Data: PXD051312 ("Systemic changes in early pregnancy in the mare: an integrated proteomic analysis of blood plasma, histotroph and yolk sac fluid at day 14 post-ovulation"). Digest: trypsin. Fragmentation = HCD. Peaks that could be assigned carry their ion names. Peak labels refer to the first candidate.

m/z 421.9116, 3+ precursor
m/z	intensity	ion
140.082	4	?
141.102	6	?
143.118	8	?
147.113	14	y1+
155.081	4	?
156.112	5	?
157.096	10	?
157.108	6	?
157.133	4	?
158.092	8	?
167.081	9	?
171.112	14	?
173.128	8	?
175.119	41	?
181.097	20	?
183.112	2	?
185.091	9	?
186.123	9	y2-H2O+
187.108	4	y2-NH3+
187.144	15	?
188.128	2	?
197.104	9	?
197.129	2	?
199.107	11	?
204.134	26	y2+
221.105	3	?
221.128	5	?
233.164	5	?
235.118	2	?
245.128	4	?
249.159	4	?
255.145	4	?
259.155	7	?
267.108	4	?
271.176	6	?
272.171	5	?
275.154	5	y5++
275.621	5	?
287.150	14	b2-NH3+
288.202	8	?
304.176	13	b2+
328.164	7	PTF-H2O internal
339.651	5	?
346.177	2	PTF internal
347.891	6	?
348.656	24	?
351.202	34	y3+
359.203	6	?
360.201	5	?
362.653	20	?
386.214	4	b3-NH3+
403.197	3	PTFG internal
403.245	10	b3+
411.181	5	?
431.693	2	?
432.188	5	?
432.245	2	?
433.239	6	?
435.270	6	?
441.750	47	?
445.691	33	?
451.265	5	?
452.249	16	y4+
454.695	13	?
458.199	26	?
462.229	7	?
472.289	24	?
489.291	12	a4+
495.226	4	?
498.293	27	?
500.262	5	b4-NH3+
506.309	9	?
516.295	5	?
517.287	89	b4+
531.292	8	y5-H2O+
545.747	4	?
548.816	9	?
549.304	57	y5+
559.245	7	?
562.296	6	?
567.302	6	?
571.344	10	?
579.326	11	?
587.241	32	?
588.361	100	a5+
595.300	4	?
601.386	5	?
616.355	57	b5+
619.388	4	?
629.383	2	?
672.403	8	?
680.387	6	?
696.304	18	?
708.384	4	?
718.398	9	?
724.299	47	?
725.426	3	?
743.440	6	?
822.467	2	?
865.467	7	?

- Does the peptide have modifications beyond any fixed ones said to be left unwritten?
  None.

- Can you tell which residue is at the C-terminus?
  Lysine (K)

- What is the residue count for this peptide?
  It has 11 residues.

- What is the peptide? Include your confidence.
  RFVNVVPTFGK, very strong

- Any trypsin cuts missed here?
  Yes: after R1 (1 in all).